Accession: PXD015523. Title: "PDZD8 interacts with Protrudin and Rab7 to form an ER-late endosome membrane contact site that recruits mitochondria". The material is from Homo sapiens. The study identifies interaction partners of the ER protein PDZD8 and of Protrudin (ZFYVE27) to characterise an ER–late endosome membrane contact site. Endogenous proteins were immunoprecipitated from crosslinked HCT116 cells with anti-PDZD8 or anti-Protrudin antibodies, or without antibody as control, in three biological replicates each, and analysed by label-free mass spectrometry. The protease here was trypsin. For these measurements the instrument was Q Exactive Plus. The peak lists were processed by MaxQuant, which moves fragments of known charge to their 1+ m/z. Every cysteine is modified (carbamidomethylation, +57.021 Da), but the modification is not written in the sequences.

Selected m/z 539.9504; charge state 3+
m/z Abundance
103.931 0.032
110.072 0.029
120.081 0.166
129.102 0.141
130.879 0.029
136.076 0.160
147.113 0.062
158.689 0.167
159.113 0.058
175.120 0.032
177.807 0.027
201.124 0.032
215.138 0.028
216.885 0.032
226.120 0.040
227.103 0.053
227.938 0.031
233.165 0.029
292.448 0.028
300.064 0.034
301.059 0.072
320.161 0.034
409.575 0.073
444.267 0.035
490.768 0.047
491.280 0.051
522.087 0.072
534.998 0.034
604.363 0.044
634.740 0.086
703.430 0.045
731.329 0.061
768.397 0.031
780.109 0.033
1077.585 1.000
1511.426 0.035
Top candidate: PEFLEDPSVLTKDK
Estimated confidence: 0.90
Mods: none; Chemical formula: C73H116N16O25; Error: -0.2 ppm; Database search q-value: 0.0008; Protein: Lamina-associated polypeptide 2, isoform alpha (TMPO, P42166); Location: 2-15; Neutral mass: 1616.829 Da; Stretches of unproven order: P1-E2, F3-D6, P7-S8, T11-D13
Assigned peaks: 120.081 [immonium F], 129.102 [y1-H2O], 147.113 [y1], 227.103 [b2], 444.267 [y8++], 491.280 [y4], 604.363 [y5], 703.430 [y6], 731.329 [b6]